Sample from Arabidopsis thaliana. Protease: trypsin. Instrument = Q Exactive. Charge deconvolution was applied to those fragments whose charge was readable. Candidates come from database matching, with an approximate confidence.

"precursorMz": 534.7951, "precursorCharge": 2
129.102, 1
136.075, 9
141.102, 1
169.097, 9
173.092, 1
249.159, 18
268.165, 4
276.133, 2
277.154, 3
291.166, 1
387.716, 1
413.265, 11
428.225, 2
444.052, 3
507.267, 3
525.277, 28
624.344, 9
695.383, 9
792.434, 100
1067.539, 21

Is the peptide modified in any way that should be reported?
No modifications to list.

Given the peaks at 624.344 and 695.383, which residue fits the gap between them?
Gap of 71.039 observed, consistent with residue mass 71.037 for alanine (A).

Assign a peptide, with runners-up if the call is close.
#1 YIPAVPHGSK (almost certain)

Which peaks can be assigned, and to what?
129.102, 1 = y1-H2O
136.075, 9 = Imm-Y
141.102, 1 = int PA-CO
169.097, 9 = int PA
173.092, 1 = ?
249.159, 18 = a2
268.165, 4 = int PAV
276.133, 2 = ?
277.154, 3 = b2
291.166, 1 = y3
387.716, 1 = y8-H2O 2+
413.265, 11 = ?
428.225, 2 = y4
444.052, 3 = ?
507.267, 3 = y5-H2O
525.277, 28 = y5
624.344, 9 = y6
695.383, 9 = y7
792.434, 100 = y8
1067.539, 21 = ?